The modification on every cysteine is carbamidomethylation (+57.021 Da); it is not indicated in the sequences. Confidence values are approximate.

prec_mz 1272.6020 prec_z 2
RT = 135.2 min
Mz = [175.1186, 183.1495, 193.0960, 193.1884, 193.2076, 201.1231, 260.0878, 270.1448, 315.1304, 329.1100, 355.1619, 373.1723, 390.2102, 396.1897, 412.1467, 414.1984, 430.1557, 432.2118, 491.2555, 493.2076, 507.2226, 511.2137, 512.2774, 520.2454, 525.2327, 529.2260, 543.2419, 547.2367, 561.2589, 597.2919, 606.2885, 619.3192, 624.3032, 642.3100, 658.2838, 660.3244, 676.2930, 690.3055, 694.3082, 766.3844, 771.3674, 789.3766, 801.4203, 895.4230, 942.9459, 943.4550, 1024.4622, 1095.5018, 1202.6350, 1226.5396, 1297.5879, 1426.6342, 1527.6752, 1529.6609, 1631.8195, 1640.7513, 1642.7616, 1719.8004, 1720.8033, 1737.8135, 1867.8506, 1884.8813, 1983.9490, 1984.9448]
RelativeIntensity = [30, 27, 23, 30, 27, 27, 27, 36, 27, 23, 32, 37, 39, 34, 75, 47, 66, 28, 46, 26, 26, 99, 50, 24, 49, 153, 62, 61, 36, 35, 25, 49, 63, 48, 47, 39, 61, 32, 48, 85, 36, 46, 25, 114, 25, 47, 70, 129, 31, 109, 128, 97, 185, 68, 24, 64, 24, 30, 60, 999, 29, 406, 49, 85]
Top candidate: IDGSSTVFPITEAMAEEFQTSQR
Match probability: 0.99
Modified residues: none
Elemental formula: C109H170N28O40S
Precursor mass error: +1.8 ppm
Matched intensity: 69%
Bonds covered: 17 of 22
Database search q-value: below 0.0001
Protein match: Phosphate-binding protein (B9G79_10625, A0A1Z3N950)
Protein positions: 27-49
Organism: Bdellovibrio bacteriovorus
Measured neutral mass: 2543.189 Da
Annotation: y1 = 175.1186 | y3 = 390.2102 | y4 = 491.2555 | y5 = 619.3192 | y6 = 766.3844 | y7 = 895.4230 | y8 = 1024.4622 | y9 = 1095.5018 | y10 = 1226.5396 | y11 = 1297.5879 | y12 = 1426.6342 | y13 = 1527.6752 | y14 = 1640.7513 | y15 = 1737.8135 | y16 = 1884.8813 | y16(2+) = 942.9459 | y17 = 1983.9490 | b4 = 373.1723 | b6 = 561.2589 | b7 = 660.3244 | y15-H2O = 1719.8004 | y15-NH3 = 1720.8033 | y16-NH3 = 1867.8506 | b4-H2O = 355.1619 | b6-H2O = 543.2419 | b7-H2O = 642.3100 | b8-H2O = 789.3766 | a2 = 201.1231 | internal-DGS = 260.0878 | y16(2+) M+1 = 943.4550 | y17 M+1 = 1984.9448

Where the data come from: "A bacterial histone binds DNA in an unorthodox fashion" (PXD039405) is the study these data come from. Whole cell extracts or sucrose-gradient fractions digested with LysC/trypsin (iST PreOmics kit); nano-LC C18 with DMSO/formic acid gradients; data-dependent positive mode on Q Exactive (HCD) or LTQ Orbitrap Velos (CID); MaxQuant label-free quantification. Experimental condition: organism: Bdellovibrio bacteriovorus; material: cells; extract: whole cell extract; method: Q Exactive, HCD, 120 min gradient. Peptides were produced with trypsin as the protease. Fragmentation method: HCD.